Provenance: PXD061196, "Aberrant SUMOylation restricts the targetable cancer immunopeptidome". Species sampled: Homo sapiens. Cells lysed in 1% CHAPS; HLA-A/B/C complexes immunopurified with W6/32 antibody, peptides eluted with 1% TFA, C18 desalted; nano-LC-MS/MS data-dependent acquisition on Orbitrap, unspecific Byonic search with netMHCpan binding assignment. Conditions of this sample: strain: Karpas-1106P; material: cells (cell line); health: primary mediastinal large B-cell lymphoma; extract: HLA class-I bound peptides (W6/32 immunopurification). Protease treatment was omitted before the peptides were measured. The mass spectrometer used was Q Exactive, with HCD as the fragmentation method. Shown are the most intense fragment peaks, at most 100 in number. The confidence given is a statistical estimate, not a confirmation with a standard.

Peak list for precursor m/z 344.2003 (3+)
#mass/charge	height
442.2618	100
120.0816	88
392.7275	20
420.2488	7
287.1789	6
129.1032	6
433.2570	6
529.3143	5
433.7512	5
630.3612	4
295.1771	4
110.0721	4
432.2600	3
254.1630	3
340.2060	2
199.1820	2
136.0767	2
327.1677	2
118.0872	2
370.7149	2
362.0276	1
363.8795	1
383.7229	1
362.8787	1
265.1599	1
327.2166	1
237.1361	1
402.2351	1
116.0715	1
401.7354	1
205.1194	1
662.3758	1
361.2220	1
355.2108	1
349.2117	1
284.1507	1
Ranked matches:
1) FPRTPARSV: 0.99
Modified residues: none; Molecular formula: C46H75N15O12; Calculated monoisotopic mass: 1029.5720 Da; Mass error: +6.9 ppm; Matched intensity: 77%; Backbone bonds with an ion: 7 of 8; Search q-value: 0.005; Taxon: Homo sapiens; Neutral mass: 1029.579 Da; Order not fixed by the main ion series: P2-R3
Identified fragments:
| m/z | ion |
|---|---|
| 118.0872 | y1 |
| 205.1194 | y2 |
| 361.2220 | y3 |
| 432.2600 | y4 |
| 529.3143 | y5 |
| 265.1599 | y5++ |
| 630.3612 | y6 |
| 442.2618 | y8++ |
| 295.1771 | y8+++ |
| 433.2570 | y8-H2O++ |
| 433.7512 | y8-NH3++ |
| 254.1630 | int. PR |
| 355.2108 | int. PRT |
| 120.0816 | F immonium |